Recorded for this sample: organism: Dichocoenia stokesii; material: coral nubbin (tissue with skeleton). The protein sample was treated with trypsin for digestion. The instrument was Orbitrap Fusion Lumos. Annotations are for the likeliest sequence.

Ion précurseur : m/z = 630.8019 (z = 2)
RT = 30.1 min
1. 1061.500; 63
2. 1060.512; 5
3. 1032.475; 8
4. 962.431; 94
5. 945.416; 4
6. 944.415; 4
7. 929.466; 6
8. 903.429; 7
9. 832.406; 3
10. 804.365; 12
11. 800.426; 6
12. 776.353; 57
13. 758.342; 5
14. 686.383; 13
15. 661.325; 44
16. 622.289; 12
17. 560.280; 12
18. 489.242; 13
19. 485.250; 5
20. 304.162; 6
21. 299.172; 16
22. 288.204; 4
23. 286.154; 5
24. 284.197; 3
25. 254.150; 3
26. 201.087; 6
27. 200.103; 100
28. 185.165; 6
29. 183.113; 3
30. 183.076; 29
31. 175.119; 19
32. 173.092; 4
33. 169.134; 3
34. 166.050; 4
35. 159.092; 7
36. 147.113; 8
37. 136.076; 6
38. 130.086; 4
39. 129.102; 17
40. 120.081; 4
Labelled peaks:
| m/z | ion |
|---|---|
| 159.092 | immonium W |
| 173.092 | int. TA |
| 175.119 | y1 |
| 183.076 | b2-NH3 |
| 200.103 | b2 |
| 286.154 | y2-H2O |
| 299.172 | b3 |
| 304.162 | y2 |
| 485.250 | b4 |
| 489.242 | y4 |
| 560.280 | y5 |
| 622.289 | precursor-NH3^2 |
| 661.325 | y6 |
| 758.342 | y7-H2O |
| 776.353 | y7 |
| 944.415 | y8-H2O |
| 945.416 | y8-H2O+i |
| 962.431 | y8 |
| 1061.500 | y9 |
Match: AQVWDTAGQER 99%
Precursor error: -0.2 ppm | Share of listed intensity explained: 79% | Cleavages seen: 8 of 10 | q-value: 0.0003 | Precursor neutral mass: 1259.589 Da